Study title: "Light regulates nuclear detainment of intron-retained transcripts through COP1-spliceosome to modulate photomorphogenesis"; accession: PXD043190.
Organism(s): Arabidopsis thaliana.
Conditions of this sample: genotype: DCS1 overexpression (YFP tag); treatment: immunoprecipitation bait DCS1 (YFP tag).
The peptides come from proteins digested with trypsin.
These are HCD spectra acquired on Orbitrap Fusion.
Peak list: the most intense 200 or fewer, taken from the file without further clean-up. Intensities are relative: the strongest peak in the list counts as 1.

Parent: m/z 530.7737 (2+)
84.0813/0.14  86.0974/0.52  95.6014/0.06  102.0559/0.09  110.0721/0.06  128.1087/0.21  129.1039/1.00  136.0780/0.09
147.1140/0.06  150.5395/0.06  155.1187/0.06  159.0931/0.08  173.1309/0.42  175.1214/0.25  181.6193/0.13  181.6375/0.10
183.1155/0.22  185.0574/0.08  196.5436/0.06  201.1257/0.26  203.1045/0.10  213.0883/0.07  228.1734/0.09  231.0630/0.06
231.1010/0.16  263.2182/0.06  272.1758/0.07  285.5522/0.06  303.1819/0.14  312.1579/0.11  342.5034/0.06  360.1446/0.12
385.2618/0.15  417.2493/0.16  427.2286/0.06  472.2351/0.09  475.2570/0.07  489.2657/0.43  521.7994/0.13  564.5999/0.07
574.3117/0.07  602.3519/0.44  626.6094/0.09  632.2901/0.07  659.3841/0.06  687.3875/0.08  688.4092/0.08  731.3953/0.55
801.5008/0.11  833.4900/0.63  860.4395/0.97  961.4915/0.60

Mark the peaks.
86.0974: immonium L/I
102.0559: immonium E
159.0931: immonium W
173.1309: a2
175.1214: y1
183.1155: b2-H2O
201.1257: b2
203.1045: internal-TE-CO
213.0883: internal-TE-H2O
231.1010: internal-TE
303.1819: y2
312.1579: b3-H2O
360.1446: internal-TEE
472.2351: y3-NH3
489.2657: y3
602.3519: y4
731.3953: y5
860.4395: y6
961.4915: y7

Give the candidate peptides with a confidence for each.
VTEELWQR
Confidence: almost certain, 99%
Alternative assignments: n/a